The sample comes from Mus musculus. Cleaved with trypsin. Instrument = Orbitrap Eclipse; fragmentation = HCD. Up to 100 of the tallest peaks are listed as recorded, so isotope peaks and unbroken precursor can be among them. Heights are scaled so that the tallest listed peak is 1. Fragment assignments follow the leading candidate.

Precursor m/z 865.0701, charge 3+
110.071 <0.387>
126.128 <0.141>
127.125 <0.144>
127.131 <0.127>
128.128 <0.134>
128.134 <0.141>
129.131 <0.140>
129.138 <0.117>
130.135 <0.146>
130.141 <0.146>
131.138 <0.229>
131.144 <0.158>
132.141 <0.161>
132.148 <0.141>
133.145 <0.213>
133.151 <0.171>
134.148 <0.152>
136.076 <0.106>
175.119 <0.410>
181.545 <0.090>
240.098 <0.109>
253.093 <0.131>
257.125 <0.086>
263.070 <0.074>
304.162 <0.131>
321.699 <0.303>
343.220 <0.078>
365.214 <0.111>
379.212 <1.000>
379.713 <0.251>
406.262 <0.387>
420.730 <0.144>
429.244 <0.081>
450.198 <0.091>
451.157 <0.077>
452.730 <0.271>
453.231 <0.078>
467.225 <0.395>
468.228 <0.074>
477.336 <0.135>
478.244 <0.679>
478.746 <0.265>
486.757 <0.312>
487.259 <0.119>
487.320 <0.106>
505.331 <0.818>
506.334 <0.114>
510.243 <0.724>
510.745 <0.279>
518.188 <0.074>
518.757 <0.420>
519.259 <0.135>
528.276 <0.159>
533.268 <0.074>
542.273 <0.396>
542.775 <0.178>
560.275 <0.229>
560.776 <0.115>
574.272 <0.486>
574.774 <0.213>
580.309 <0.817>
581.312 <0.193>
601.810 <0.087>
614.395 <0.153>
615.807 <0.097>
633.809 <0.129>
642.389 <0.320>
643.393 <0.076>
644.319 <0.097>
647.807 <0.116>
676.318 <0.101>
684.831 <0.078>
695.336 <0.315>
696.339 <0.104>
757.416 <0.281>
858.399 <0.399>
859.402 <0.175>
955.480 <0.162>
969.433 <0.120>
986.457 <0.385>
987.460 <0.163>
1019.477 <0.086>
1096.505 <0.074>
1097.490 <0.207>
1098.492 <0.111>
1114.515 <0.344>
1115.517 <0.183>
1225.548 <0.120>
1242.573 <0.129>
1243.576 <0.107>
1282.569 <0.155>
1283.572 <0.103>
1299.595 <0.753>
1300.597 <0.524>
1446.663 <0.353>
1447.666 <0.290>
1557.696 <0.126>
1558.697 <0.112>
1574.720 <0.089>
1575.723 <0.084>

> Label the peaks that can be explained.
y_1 175.12
y_2 304.16
y_3 467.23
y_4 580.31
y_5 695.34
y_6 858.40
y_7 986.46
y_8 1114.52
y_9 1242.57
y_10 1299.60
y_11 1446.66
y_12 1574.72
b_1 406.26
b_2 505.33
b_3 642.39
b_3(2+) 321.70
b_4 757.42
b_4(2+) 379.21
b_5(2+) 452.73
b_6 1019.48
b_6(2+) 510.24
b_7(2+) 574.27
b_8(2+) 647.81
b_9(2+) 676.32
y_3-NH3 450.20
y_7-NH3 969.43
y_8-H2O 1096.51
y_8-NH3 1097.49
y_9-NH3 1225.55
y_10-NH3 1282.57
y_12-NH3 1557.70
b_2-H2O 487.32
b_6-CH4SO 955.48
a_2 477.34
a_3 614.40
int. HD 253.09
int. QQ 257.13
int. DM(+15.99) 263.07
imm(H) 110.07
imm(Y) 136.08
tag reporter 126.13
tag reporter 127.13
tag reporter 127.13
tag reporter 128.13
tag reporter 128.13
tag reporter 129.13
tag reporter 129.14
tag reporter 130.14
tag reporter 130.14
tag reporter 131.14
tag reporter 131.14
tag reporter 132.14
tag reporter 132.15
tag reporter 133.15
tag reporter 133.15
tag reporter 134.15
b_4(2+) M+1 379.71
b_5(2+) M+1 453.23
y_3 M+1 468.23
b_2 M+1 506.33
b_6(2+) M+1 510.75
b_7(2+) M+1 574.77
y_4 M+1 581.31
b_3 M+1 643.39
y_5 M+1 696.34
y_6 M+1 859.40
y_7 M+1 987.46
y_8-NH3 M+1 1098.49
y_8 M+1 1115.52
y_9 M+1 1243.58
y_10-NH3 M+1 1283.57
y_10 M+1 1300.60
y_11 M+1 1447.67
y_12-NH3 M+1 1558.70
y_12 M+1 1575.72

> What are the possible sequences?
(+304.21)-TVHDM(+15.99)DQFGQQQYDIYER
Probability: 0.99
Other possibilities: -

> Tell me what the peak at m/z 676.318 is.
m/z 676.318 represents b_9(2+), namely the first 9 residues (TVHDMDQFG), charge 2+.